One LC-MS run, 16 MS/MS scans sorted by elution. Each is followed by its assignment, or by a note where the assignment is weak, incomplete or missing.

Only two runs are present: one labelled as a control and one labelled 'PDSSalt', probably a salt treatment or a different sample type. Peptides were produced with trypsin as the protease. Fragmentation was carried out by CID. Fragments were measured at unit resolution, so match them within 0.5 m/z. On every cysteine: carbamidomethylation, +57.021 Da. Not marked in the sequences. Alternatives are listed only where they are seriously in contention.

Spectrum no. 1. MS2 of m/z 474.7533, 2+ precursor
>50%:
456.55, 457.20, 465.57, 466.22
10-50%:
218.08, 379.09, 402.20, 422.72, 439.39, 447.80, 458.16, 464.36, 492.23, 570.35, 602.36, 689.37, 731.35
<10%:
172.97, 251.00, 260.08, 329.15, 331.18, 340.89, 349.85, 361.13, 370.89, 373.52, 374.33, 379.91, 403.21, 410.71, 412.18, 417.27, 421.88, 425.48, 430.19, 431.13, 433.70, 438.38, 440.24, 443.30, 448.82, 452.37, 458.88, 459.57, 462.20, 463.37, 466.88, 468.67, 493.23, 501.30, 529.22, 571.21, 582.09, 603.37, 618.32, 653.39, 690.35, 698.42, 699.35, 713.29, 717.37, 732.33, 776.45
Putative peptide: N[Deamidated]GSSTVAIAK
Confidence: high, 99%
Matched peaks: 172.97: b2, 218.08: y2, 260.08: b3, 329.15: b4-H2O, 331.18: y3, 402.20: y4, 403.21: y4 isotope, 430.19: b5-H2O, 465.57: precursor-H2O++, 501.30: y5, 529.22: b6-H2O, 602.36: y6, 603.37: y6 isotope, 618.32: b7, 689.37: y7, 690.35: y7 isotope, 713.29: b8-H2O, 731.35: b8, 732.33: b8 isotope, 776.45: y8

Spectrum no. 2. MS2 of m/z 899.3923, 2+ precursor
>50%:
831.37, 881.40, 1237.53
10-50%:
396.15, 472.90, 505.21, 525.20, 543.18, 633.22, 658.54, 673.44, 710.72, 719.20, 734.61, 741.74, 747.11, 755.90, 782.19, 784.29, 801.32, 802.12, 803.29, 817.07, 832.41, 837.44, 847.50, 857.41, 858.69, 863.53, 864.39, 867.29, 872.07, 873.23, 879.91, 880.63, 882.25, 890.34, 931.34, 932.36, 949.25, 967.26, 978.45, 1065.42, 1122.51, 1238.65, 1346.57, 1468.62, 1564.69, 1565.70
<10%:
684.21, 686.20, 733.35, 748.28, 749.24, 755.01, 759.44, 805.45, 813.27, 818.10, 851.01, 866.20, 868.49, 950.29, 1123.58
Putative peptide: ESNTEN[Deamidated]GSFPTQAAESK
Confidence: high, 98%
Matched peaks: 505.21: y5, 543.18: b5-H2O, 633.22: y6, 733.35: b7, 831.37: y8, 832.41: y8 isotope, 890.34: precursor-H2O++, 949.25: b9-H2O, 967.26: b9, 978.45: y9, 1065.42: y10, 1122.51: y11, 1123.58: y11 isotope, 1237.53: y12, 1238.65: y12 isotope, 1346.57: b13-H2O, 1564.69: b15

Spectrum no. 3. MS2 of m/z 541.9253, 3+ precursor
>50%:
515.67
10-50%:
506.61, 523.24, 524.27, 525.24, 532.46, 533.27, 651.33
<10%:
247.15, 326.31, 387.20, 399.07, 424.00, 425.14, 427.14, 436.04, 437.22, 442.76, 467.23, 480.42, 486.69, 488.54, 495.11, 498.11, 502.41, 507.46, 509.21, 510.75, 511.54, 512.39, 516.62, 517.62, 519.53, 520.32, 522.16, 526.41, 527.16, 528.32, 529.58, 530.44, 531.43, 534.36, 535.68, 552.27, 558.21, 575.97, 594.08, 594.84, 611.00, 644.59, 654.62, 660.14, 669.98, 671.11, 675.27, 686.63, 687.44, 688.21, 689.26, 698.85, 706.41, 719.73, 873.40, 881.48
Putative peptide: AGGVCIADEVQSGFGR via the M+1 peak
Confidence: high, 99%
Matched peaks: 523.24: y5, 524.27: y10-H2O++, 533.27: y10++, 558.21: b6, 651.33: y6, 873.40: b9

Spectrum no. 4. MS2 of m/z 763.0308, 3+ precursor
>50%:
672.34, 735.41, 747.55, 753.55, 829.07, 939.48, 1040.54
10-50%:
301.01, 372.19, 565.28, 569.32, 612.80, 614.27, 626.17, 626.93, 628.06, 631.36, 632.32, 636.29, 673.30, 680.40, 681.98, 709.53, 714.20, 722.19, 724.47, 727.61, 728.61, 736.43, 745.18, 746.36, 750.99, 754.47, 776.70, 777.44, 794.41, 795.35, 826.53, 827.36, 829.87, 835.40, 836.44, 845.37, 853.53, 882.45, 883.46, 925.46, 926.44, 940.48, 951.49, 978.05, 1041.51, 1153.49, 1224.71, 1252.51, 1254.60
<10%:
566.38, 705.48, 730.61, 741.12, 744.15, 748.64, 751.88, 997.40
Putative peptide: GFQQGLYMGN[Deamidated]GGGANVVAPGYTK
Confidence: low, 55%
Lower-ranked matches: GFQQGLYMGNGGGAN[Deamidated]VVAPGYTK (very low, 30%)
Matched peaks (first sequence): 565.28: y5, 566.38: y5 isotope, 614.27: b6-NH3, 631.36: b6, 632.32: b6 isotope, 636.29: y6, 681.98: y15++, 727.61: b15++, 735.41: y7, 747.55: y16++, 794.41: b7, 795.35: b7 isotope, 826.53: b17++, 829.07: y17++, 925.46: b8, 978.05: y20++

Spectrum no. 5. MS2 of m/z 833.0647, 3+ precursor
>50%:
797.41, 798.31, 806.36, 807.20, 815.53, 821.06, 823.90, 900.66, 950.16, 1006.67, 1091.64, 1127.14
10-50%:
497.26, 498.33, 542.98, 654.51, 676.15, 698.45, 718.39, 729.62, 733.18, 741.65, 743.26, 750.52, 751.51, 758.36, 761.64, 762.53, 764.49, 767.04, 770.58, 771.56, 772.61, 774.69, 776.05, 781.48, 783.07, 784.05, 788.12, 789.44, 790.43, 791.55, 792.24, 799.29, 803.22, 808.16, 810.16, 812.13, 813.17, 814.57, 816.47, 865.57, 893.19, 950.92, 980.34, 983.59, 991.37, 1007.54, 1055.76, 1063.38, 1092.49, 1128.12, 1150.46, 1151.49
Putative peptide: NEAGLLVADMSSNFCSKPVDVSR via the M+1 peak
Confidence: fairly high, 85%
Matched peaks: 698.45: y12++, 807.20: y14++, 900.66: y16++, 950.16: y17++, 1006.67: y18++, 1063.38: y19++, 1091.64: y20++, 1127.14: y21++

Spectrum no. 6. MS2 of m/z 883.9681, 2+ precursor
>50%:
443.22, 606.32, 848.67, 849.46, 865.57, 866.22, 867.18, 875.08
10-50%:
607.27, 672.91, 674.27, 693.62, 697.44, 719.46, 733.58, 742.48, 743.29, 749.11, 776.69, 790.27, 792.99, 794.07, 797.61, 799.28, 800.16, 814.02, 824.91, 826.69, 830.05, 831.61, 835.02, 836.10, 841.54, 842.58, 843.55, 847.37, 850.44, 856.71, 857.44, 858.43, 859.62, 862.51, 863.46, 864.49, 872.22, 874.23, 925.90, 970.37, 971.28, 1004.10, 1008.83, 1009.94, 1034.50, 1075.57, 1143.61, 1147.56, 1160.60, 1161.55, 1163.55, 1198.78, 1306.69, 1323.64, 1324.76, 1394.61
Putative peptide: GTVVFVANSWVYPQAK via the M+1 peak
Confidence: medium, 70%
Matched peaks: 443.22: y4, 606.32: y5, 607.27: y5 isotope, 674.27: b7, 857.44: b9-H2O, 858.43: b9-NH3, 859.62: b9-NH3 isotope, 1143.61: b11-NH3, 1160.60: b11, 1161.55: b11 isotope, 1163.55: y10, 1306.69: b12-NH3, 1323.64: b12, 1324.76: b12 isotope

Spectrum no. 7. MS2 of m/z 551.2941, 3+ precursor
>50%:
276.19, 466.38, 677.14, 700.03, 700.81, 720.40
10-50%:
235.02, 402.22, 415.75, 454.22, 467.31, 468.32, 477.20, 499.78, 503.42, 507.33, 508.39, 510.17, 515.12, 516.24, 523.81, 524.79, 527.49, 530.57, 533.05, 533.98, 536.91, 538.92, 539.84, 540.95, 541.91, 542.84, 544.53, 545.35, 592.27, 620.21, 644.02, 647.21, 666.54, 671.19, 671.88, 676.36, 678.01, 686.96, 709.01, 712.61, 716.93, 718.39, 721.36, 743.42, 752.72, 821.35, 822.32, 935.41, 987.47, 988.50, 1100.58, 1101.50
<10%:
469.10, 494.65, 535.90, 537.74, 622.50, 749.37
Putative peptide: YAPFLQTPISMVQR via the M+1 peak
Confidence: high, 99%
Matched peaks: 235.02: b2, 402.22: y3, 415.75: y7++, 466.38: y8++, 516.24: b9++, 530.57: y9++, 533.05: y4, 592.27: b5, 620.21: y5, 709.01: y12++, 720.40: b6, 721.36: b6 isotope, 821.35: b7

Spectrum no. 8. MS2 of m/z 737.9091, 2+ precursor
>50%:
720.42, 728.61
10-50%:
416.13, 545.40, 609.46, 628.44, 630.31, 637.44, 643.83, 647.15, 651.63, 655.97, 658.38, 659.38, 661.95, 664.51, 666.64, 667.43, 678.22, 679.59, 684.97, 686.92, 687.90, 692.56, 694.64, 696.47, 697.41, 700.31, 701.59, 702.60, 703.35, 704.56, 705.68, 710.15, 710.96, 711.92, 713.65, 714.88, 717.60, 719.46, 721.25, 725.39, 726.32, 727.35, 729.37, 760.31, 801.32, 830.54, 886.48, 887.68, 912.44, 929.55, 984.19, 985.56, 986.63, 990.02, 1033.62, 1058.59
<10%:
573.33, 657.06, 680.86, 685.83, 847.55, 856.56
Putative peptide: QAFAAVEVLEGALR via the M+1 peak
Confidence: high, 99%
Matched peaks: 416.13: y4, 545.40: y5, 658.38: y6, 700.31: b7-NH3, 728.61: precursor-H2O++, 886.48: y8, 912.44: b9-NH3, 929.55: b9, 985.56: y9, 1058.59: b10

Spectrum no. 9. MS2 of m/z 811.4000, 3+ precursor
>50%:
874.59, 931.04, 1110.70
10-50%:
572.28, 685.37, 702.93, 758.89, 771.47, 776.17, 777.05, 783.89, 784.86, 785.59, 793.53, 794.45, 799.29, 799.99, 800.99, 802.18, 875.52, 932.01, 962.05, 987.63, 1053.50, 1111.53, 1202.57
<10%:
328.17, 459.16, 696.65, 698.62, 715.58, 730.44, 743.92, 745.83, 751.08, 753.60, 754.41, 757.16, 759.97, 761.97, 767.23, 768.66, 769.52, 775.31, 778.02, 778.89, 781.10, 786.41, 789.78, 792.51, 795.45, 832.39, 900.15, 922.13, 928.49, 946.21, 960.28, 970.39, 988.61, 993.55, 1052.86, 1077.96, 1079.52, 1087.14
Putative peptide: VIDMLLFNGMEELN[Deamidated]NITEHAK
Confidence: low, 50%
Lower-ranked matches: VIDMLLFNGMEELNN[Deamidated]ITEHAK (very low, 25%); VIDMLLFN[Deamidated]GMEELNNITEHAK (very low, 5%)
Matched peaks (first sequence): 328.17: b3, 459.16: b4, 572.28: b5, 685.37: b6, 715.58: y12++, 743.92: y13++, 753.60: b13++, 800.99: y14++, 832.39: b7, 874.59: y15++, 928.49: b8-H2O, 931.04: y16++, 987.63: y17++, 1053.50: y18++, 1110.70: y19++

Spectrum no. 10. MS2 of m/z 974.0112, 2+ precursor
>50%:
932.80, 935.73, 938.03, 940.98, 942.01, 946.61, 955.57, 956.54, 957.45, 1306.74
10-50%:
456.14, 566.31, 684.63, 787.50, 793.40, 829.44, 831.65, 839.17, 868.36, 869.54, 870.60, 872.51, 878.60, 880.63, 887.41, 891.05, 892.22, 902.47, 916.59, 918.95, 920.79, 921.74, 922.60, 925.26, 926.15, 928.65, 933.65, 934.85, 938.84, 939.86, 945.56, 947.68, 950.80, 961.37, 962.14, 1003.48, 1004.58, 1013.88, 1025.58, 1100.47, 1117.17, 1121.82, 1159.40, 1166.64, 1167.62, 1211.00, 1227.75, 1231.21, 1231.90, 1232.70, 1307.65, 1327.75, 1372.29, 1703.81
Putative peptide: DLIAQVSSETDPVSFLPK via the M+1 peak
Confidence: medium, 65%
Matched peaks: 787.50: y7, 902.47: y8, 1003.48: y9, 1159.40: b11, 1306.74: y12, 1307.65: y12 isotope

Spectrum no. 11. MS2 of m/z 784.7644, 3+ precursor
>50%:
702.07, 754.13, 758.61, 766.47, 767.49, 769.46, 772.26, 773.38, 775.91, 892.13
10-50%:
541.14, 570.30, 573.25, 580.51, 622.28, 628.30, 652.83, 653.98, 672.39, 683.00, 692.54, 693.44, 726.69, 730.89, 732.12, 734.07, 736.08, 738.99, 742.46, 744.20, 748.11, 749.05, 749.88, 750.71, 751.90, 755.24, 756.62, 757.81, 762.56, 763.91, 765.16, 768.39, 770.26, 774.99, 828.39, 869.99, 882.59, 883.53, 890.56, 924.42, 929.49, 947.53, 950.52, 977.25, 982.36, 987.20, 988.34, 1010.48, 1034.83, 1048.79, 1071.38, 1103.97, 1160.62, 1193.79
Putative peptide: VGSVNIPLGLVGSPMQMVLQNAK
Confidence: low, 55%
Matched peaks: 570.30: b6, 573.25: y5, 580.51: y10++, 672.39: y6, 702.07: y13++, 758.61: y14++, 766.47: b16-H2O++, 775.91: b16++, 890.56: b18++, 892.13: y17++, 950.52: b10, 1193.79: b13

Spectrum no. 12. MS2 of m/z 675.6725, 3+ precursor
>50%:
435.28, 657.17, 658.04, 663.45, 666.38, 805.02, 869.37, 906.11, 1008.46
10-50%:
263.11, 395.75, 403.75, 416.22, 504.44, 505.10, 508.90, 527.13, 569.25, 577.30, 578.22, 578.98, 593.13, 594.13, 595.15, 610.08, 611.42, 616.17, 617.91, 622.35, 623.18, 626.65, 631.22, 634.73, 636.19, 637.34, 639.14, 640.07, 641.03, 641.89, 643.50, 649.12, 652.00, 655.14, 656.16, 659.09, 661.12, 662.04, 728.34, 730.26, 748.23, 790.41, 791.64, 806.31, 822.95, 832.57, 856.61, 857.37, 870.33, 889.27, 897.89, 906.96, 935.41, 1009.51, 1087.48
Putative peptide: FVLDSLEGFFPDQLPGDK via the M+1 peak
Confidence: fairly high, 90%
Matched peaks: 416.22: y4, 435.28: y8++, 505.10: b9++, 508.90: y9++, 578.22: b10++, 617.91: b11-H2O++, 657.17: y6, 748.23: b13++, 805.02: b14++, 869.37: y8, 870.33: y8 isotope, 889.27: y16++, 1008.46: b9, 1009.51: b9 isotope

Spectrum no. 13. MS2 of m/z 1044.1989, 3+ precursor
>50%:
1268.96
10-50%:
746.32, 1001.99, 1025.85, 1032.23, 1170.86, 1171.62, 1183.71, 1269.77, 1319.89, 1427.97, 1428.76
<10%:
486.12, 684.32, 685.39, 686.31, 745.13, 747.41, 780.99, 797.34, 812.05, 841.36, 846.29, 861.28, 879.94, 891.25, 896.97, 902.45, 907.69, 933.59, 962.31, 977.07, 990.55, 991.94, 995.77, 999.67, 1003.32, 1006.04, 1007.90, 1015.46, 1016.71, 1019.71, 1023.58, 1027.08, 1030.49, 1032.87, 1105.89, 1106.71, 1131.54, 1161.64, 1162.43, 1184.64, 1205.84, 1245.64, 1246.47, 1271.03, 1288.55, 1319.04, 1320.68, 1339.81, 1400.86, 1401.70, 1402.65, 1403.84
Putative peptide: QFGCTPVEMESAAVALVAHTQGVPFLTIR via the M+1 peak
Confidence: fairly high, 90%
Matched peaks: 746.32: y6, 747.41: y6 isotope, 812.05: y15++, 846.29: y24+++ or b16++, 1030.49: y9, 1131.54: y10, 1170.86: y22++, 1183.71: b23-H2O++, 1268.96: y24++ or y11, 1339.81: y12, 1427.97: y27++

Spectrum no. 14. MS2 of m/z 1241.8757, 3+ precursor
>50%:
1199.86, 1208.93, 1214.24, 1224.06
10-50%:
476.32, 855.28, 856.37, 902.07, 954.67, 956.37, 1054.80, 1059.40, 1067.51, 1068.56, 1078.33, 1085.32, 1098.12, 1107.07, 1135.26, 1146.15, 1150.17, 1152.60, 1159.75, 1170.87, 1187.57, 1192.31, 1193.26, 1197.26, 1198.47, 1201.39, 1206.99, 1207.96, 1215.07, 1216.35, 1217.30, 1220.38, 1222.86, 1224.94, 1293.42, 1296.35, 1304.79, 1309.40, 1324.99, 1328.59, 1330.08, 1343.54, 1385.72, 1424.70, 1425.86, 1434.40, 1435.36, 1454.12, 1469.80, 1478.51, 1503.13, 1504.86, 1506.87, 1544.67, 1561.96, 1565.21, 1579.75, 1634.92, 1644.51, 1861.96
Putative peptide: EVDTSSGEADEDGVEDEYQLEDLEIVSADYMLR via the M+2 peak
Confidence: low, 55%
Matched peaks: 855.28: y7, 856.37: y7 isotope, 954.67: y8, 1067.51: y9, 1085.32: b20++, 1424.70: y12, 1434.40: b26++

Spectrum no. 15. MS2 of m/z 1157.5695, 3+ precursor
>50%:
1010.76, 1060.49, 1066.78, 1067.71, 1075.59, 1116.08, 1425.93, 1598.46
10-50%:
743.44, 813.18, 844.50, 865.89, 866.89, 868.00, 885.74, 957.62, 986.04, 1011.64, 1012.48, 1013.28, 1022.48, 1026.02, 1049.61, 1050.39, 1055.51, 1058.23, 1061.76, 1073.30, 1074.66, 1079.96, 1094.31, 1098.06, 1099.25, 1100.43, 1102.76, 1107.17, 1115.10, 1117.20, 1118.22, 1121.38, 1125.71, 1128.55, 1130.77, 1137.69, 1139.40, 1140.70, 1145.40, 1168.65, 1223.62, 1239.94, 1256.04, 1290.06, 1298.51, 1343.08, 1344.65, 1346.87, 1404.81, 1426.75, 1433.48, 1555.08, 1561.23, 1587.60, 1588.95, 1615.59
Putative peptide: FQSSAVSALQEAAESYLVGLFEDTNLCAIHAK via the M+1 peak
Confidence: low, 60%
Matched peaks: 844.50: y15++, 1026.02: y18++, 1290.06: y23++, 1346.87: y24++, 1425.93: y26++, 1588.95: y14 or y30-H2O++

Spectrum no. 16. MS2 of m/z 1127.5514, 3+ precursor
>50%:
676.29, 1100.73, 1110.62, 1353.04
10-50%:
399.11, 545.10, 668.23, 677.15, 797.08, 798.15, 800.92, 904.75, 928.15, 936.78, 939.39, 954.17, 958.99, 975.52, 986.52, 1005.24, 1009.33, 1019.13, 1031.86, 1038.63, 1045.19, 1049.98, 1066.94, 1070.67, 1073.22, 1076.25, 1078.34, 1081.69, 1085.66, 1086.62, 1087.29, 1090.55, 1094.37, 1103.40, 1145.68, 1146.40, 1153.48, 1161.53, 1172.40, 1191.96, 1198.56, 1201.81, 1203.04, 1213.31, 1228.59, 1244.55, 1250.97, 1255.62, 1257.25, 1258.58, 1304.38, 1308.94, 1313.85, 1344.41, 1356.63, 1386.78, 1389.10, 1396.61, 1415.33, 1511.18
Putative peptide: TFDPTTTPLLAAWADNFGSLDAVEAVMPDVSK via the M+1 peak
Confidence: fairly high, 90%
Matched peaks: 545.10: y5, 676.29: y6, 677.15: y6 isotope, 975.52: y9, 1076.25: y20++, 1087.29: b10, 1153.48: b22++, 1203.04: b23++, 1258.58: b24-H2O++, 1308.94: y25++, 1353.04: b26++, 1356.63: y13-NH3